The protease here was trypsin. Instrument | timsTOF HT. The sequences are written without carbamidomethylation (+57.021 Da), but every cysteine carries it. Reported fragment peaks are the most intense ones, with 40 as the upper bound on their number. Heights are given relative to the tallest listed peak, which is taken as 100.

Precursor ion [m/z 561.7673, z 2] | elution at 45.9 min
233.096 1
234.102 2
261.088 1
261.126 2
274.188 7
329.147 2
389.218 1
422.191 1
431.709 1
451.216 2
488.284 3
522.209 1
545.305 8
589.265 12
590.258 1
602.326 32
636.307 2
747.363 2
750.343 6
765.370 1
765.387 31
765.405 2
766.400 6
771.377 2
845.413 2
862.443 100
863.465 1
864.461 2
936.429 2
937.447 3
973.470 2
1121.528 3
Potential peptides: {"MEPYGGVDVR": "99%"}
Calculated monoisotopic mass: 1121.5175 Da; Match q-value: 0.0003; Measured neutral mass: 1121.520 Da
Labelled peaks:
a2 233.096
b2 261.088
internal-PY 261.126
y2 274.188
internal-GGVD 329.147
y3 389.218
y4 488.284
y5 545.305
internal-PYGGVD 589.265
y6 602.326
y7 765.387
y8-NH3 845.413
y8 862.443
y9-H2O 973.470